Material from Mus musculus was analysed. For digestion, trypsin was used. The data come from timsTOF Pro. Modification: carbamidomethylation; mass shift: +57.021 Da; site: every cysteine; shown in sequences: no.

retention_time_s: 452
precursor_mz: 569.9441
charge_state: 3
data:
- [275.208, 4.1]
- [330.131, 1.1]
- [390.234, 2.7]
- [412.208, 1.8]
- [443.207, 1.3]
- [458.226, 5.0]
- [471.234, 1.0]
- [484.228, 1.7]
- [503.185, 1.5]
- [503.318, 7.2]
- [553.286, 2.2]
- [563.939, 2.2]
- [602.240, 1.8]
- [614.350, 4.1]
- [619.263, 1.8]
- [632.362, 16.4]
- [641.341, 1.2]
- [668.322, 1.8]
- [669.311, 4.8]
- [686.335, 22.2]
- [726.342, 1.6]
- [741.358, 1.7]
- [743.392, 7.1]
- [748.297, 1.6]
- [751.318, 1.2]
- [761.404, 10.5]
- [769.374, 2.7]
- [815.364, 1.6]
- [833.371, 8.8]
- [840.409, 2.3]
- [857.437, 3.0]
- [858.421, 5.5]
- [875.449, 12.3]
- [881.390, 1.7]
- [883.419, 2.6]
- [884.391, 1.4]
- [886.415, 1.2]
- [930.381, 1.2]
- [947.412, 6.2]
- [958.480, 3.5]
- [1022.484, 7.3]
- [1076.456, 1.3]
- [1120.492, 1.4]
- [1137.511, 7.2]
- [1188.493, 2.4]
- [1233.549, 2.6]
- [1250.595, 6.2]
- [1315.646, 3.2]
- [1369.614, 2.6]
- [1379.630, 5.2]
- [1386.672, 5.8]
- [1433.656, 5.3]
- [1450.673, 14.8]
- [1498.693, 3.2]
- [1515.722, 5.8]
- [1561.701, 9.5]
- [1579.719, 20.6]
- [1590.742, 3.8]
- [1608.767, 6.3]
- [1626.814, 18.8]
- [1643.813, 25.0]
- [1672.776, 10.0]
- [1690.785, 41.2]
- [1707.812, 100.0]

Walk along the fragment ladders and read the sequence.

The precursor's neutral mass is 1706.810 Da, given m/z 569.9441 and charge 3+.

Reading the y ions from the C-terminus, with water plus a proton (19.018) as the start:
y2 275.208: +256.190 = a gap consistent with K + K
y3 390.234: +115.026 = D
y4 503.318: +113.084 = L/I
y5 632.362: +129.044 = E
y6 761.404: +129.042 = E
y7 875.449: +114.045 = N
y8 1022.484: +147.035 = M(+15.99)
y9 1137.511: +115.027 = D
y10 1250.595: +113.084 = L/I
y11 1379.630: +129.035 = E
y12 1450.673: +71.043 = A
y13 1579.719: +129.046 = E
From the end of the y ladder to the whole peptide (MH+): 128.10 = K

For the b series, read from the N-terminus and start from a proton (1.007):
b(n) 458.226: +457.219 = an unread stretch
b(n) 686.335: +228.109 = a gap, perhaps D + L/I, or E + V, or M + P
b(n) 833.371: +147.036 = M(+15.99)
b(n) 947.412: +114.041 = N
b(n) 1076.456: +129.044 = E
b(n) 1561.701: +485.245 = an unread stretch
Difference between MH+ less water and the last b ion: 128.11 = K

b 1561.701 plus y 275.208 differs from the neutral mass plus two protons by 128.08 = K

matched_peptide = KEAELDM[+15.9949]NEELDKK; calculated_mass = 1706.803 Da. These steps cannot tell L from I.

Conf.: secure
What each peak is: y(2) at 275.208; int(EAE) at 330.131; y(3) at 390.234; b(4) at 458.226; y(12)^3 at 484.228; y(4) at 503.318; prec-H2O^3 at 563.939; y(5)-H2O at 614.350; y(5) at 632.362; b(6)-H2O at 668.322; b(6)-NH3 at 669.311; b(6) at 686.335; y(6)-H2O at 743.392; y(6) at 761.404; b(7)-CH4SO at 769.374; b(7)-H2O at 815.364; b(7) at 833.371; y(7)-H2O at 857.437; y(7)-NH3 at 858.421; y(7) at 875.449; b(8)-CH4SO at 883.419; b(8)-NH3 at 930.381; b(8) at 947.412; y(8)-CH4SO at 958.480; y(8) at 1022.484; b(9) at 1076.456; y(9)-NH3 at 1120.492; y(9) at 1137.511; y(10) at 1250.595; y(11)-CH4SO at 1315.646; b(12)-CH4SO at 1369.614; y(11) at 1379.630; y(12)-CH4SO at 1386.672; y(12)-NH3 at 1433.656; y(12) at 1450.673; y(13)-CH4SO at 1515.722; b(13) at 1561.701; y(13) at 1579.719; prec at 1707.812